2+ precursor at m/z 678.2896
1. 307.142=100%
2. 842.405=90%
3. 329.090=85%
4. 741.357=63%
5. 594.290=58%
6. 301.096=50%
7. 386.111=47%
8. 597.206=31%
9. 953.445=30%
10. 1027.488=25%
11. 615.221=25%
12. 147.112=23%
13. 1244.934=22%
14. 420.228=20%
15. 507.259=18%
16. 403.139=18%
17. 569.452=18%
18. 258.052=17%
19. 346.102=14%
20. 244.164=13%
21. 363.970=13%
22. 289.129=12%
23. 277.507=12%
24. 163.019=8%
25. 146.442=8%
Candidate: C[+39.9949]GGAGQTFSSIC[+57.0215]K
Match confidence: 0.70
Precursor neutral mass: 1354.565 Da
Fragment matches:
1. 307.142=100% y2
2. 842.405=90% y7
3. 329.090=85% b4
4. 741.357=63% y6
5. 594.290=58% y5
6. 301.096=50% a4
7. 386.111=47% b5
8. 597.206=31% b7-H2O
9. 953.445=30% y8-NH3
10. 1027.488=25% y9
11. 615.221=25% b7
12. 147.112=23% y1
13. 1244.934=22% unknown
14. 420.228=20% y3
15. 507.259=18% y4
16. 403.139=18% unknown
17. 569.452=18% unknown
18. 258.052=17% b3
19. 346.102=14% unknown
20. 244.164=13% unknown
21. 363.970=13% unknown
22. 289.129=12% unknown
23. 277.507=12% unknown
24. 163.019=8% unknown
25. 146.442=8% unknown

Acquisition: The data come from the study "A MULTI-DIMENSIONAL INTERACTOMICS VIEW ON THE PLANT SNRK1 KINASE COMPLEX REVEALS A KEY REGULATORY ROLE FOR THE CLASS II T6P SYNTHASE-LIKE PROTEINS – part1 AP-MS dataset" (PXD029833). Organism: Arabidopsis thaliana. Proteins were subjected to digestion with trypsin.